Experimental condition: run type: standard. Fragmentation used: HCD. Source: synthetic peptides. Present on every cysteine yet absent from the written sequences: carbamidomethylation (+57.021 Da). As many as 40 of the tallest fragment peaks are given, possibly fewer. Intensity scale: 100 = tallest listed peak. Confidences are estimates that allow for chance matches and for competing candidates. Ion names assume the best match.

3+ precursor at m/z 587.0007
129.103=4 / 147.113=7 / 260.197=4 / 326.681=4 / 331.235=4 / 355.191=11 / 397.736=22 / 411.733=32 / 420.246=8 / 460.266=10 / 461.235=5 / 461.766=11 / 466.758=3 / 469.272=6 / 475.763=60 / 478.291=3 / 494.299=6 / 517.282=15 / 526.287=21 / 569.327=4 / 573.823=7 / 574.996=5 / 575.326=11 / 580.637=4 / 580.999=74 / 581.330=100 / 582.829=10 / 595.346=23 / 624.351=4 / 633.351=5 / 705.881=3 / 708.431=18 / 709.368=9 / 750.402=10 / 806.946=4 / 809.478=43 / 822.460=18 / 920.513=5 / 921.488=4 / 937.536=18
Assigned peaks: 147.11 y1 +K, 260.20 y2 +L, 331.24 y3 +A, 494.30 y4 +Y, 595.35 y5 +T, 708.43 y6 +L, 809.48 y7 +T, 937.54 y8 +Q, 469.27 y8^2+, 478.29 b4, 326.68 b6^2+ +SS, 355.19 b7^2+ +G, 822.46 b8 +L, 411.73 b8^2+, 475.76 b9^2+ +Q, 526.29 b10^2+ +T, 582.83 b11^2+ +L, 633.35 b12^2+ +T, 750.40 b14^2+ +YA, 806.95 b15^2+ +L, 129.10 y1-H2O, 920.51 y8-NH3, 460.27 y8-H2O^2+, 466.76 b9-H2O^2+, 517.28 b10-H2O^2+, 573.82 b11-H2O^2+, 624.35 b12-H2O^2+, 705.88 b13-H2O^2+, 581.00 parent-H2O^3+, 581.33 parent-NH3^3+
Interpretation: LARHSSGLQTLTYALK (very high)
Elemental formula: C78H131N23O23